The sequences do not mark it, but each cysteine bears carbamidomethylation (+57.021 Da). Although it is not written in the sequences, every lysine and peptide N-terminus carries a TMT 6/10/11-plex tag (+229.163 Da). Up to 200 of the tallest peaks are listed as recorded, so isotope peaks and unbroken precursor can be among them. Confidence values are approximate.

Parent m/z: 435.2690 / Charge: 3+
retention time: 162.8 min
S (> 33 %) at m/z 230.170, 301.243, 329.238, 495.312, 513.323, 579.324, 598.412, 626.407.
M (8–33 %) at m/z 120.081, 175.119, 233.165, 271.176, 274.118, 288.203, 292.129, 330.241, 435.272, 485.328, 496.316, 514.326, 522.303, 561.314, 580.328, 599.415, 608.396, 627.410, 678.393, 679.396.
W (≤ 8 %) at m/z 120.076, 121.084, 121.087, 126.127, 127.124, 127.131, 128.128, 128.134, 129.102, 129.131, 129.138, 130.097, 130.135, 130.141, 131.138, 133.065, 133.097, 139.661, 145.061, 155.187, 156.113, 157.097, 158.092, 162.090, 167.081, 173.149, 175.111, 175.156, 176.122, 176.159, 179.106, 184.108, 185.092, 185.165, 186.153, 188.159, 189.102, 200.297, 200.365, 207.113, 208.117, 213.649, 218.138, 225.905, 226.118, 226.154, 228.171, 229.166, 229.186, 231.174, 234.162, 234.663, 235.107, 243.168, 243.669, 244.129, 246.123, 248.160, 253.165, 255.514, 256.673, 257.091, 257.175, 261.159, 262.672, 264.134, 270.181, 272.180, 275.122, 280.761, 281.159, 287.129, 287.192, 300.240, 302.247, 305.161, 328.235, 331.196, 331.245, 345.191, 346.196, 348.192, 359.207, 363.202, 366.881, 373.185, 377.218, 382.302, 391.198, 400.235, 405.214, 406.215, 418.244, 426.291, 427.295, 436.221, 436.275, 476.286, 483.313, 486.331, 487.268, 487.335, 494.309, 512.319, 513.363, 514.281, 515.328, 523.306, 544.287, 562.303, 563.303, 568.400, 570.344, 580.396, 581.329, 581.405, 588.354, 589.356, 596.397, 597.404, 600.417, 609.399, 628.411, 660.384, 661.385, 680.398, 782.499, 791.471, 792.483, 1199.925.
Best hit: VPSLVGSFIR (confidence 99%)
Monoisotopic mass: 1302.7863 Da; Precursor mass error: -0.8 ppm; Taxon: Homo sapiens; Order not shown by the fragments: none
Ion assignments: 175.119 [y(1)+ +R], 288.203 [y(2)+ +I], 218.138 [y(3)++ +F], 522.303 [y(4)+ +S], 579.324 [y(5)+ +G], 678.393 [y(6)+ +V], 791.471 [y(7)+ +L], 329.238 [b(1)+ +V], 426.291 [b(2)+ +P], 513.323 [b(3)+ +S], 626.407 [b(4)+ +L], 782.499 [b(6)+ +VG], 158.092 [y(1)-NH3+], 271.176 [y(2)-NH3+], 418.244 [y(3)-NH3+], 561.314 [y(5)-H2O+], 562.303 [y(5)-NH3+], 281.159 [y(5)-H2O++], 660.384 [y(6)-H2O+], 495.312 [b(3)-H2O+], 608.396 [b(4)-H2O+], 301.243 [a(1)+], 485.328 [a(3)+], 598.412 [a(4)+], 435.272 [precursor+++], 129.102 [int. VG-CO], 145.061 [int. GS], 157.097 [int. VG], 167.081 [int. PS-H2O], 185.092 [int. PS], 207.113 [int. SF-CO], 226.118 [int. VGS-H2O], 233.165 [int. FI-CO], 235.107 [int. SF], 244.129 [int. VGS], 261.159 [int. FI], 270.181 [int. LVG], 274.118 [int. GSF-H2O], 292.129 [int. GSF], 348.192 [int. SFI], 391.198 [int. VGSF], 405.214 [int. GSFI], 120.081 [F immonium], 230.170 [whole tag], 126.127 [tag reporter], 127.124 [tag reporter], 127.131 [tag reporter], 128.128 [tag reporter], 128.134 [tag reporter], 129.131 [tag reporter], 129.138 [tag reporter], 130.135 [tag reporter], 130.141 [tag reporter], 131.138 [tag reporter], 121.084 [F immonium 13C], 176.122 [y(1)+ 13C], 208.117 [int. SF-CO 13C], 231.174 [whole tag 13C], 272.180 [y(2)-NH3+ 13C], 275.122 [int. GSF-H2O 13C], 302.247 [a(1)+ 13C], 330.241 [b(1)+ 13C], 331.245 [b(1)+ 13C2], 427.295 [b(2)+ 13C], 486.331 [a(3)+ 13C], 487.335 [a(3)+ 13C2], 496.316 [b(3)-H2O+ 13C], 514.326 [b(3)+ 13C], 515.328 [b(3)+ 13C2], 523.306 [y(4)+ 13C], 563.303 [y(5)-NH3+ 13C], 580.328 [y(5)+ 13C], 581.329 [y(5)+ 13C2], 599.415 [a(4)+ 13C], 600.417 [a(4)+ 13C2], 609.399 [b(4)-H2O+ 13C], 627.410 [b(4)+ 13C], 628.411 [b(4)+ 13C2], 661.385 [y(6)-H2O+ 13C], 679.396 [y(6)+ 13C], 680.398 [y(6)+ 13C2]

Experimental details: This one is from Homo sapiens. Recorded for this sample: material: lung tissue; clinical group: never-smoker lung adenocarcinoma without EGFR or ALK alteration; extract: tryptic peptides, high-pH reversed-phase fraction, global proteome; fraction: 4. Digestion was done with trypsin. Data were collected with HCD fragmentation on Q Exactive.